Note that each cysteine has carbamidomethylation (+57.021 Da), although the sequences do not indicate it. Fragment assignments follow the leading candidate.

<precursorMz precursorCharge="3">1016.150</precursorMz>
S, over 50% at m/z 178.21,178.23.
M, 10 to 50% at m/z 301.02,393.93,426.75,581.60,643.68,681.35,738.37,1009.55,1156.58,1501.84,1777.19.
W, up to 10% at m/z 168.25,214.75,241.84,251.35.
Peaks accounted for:
y_7: 681.35
y_8: 738.37
y_11: 1009.55
y_12: 1156.58
Possible peptides:
1) SGPEYASFFAVMGASAAM[+15.9949]VFSALGAAYGTAK - 30%
2) SGPEYASFFAVM[+15.9949]GASAAMVFSALGAAYGTAK - 30%

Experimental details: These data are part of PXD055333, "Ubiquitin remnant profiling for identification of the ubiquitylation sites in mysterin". Species: Homo sapiens. Sample details: strain: HEK293T; material: cells; genotype: mysterin RING finger and RZ finger mutant (H4014N/H4509A) overexpression; extract: K-ε-GG ubiquitin remnant peptide enrichment. Digest: trypsin. The instrument in this experiment was Orbitrap Fusion Lumos; ions were fragmented by HCD.